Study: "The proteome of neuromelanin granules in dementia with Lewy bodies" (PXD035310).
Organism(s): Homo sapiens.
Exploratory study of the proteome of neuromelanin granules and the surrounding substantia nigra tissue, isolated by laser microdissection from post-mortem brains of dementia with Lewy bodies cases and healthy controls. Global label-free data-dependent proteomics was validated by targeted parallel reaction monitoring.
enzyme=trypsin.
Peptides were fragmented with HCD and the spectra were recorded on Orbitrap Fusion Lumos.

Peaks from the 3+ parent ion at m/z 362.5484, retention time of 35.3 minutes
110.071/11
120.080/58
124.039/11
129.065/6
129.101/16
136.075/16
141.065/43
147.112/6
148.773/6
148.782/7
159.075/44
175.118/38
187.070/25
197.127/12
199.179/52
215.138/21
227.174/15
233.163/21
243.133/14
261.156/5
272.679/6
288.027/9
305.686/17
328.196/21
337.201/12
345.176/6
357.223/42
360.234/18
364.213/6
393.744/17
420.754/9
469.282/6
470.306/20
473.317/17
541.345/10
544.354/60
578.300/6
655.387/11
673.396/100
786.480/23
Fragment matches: 175.118 = y1, 360.234 = y2, 473.317 = y3, 544.354 = y4, 272.679 = y4++, 673.396 = y5, 337.201 = y5++, 786.480 = y6, 393.744 = y6++, 187.070 = b2, 655.387 = y5-H2O, 328.196 = y5-H2O++, 159.075 = a2, 199.179 = LL-CO internal, 215.138 = EL-CO internal, 227.174 = LL internal, 243.133 = EL internal
Putative IDs:
- GELLEAIK[Carbamidomethyl]R [probable]
PTMs: carbamidomethylation on K8; Formula: C47H84N14O15; Calculated monoisotopic mass: 1084.6241 Da; Precursor mass error: -0.6 ppm; Matched intensity: 59%; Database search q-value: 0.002; Protein's organism: Homo sapiens